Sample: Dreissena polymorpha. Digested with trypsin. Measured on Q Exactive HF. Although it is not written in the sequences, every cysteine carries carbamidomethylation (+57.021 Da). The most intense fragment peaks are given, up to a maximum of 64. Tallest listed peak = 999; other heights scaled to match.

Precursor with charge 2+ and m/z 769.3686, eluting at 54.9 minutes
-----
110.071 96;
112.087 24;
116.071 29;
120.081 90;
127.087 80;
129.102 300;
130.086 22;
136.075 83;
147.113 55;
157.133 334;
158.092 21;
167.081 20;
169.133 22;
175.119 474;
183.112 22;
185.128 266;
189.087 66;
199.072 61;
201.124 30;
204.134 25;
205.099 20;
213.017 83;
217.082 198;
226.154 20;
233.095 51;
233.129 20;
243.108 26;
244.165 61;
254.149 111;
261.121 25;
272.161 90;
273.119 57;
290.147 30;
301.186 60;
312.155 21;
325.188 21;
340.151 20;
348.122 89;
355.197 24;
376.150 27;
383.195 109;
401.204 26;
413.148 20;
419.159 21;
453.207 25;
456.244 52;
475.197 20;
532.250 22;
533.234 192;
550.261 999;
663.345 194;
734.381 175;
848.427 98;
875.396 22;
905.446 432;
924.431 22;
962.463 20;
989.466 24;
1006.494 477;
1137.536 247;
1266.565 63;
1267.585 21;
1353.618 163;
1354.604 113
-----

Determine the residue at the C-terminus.
Residue: arginine (R).

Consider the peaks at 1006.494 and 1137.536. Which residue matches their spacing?
The gap amounts to 131.042; the matching residue is methionine (M) at residue mass 131.040.

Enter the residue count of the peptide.
Residues: 14.

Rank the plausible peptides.
ALSEMTGNALPYDR
Certainty: 99%

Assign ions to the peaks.
y1 at 175.119 | y2 at 290.147 | y3 at 453.207 | y4 at 550.261 | y5 at 663.345 | y6 at 734.381 | y7 at 848.427 | y8 at 905.446 | y9 at 1006.494 | y10 at 1137.536 | y11 at 1266.565 | y12 at 1353.618 | b2 at 185.128 | b3 at 272.161 | b4 at 401.204 | b9 at 875.396 | y1-17 at 158.092 | y2-17 at 273.119 | y4-18 at 532.250 | y4-17 at 533.234 | y9-17 at 989.466 | b3-18 at 254.149 | b4-18 at 383.195 | a2 at 157.133 | a3 at 244.165 | internal LS-18 at 183.112 | internal SE-28 at 189.087 | internal SE-18 at 199.072 | internal LS at 201.124 | internal MT-28 at 205.099 | internal SE at 217.082 | internal MT at 233.095 | internal PY-28 at 233.129 | internal GNA at 243.108 | internal PY at 261.121 | internal SEM at 348.122 | internal PYD at 376.150 | internal EMTG at 419.159 | imm R-17 at 112.087 | imm Y at 136.075

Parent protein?
NADH-ubiquinone oxidoreductase 75 kDa subunit, mitochondrial (DPMN_161257, A0A9D4IPI0), residues 629 to 642.

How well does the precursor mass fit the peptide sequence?
By calculation the m/z is 769.3694, which means an error of -1.0 ppm.

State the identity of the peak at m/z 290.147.
The signal at m/z 290.147 is annotated y2: the last 2 residues (DR), charge 1+.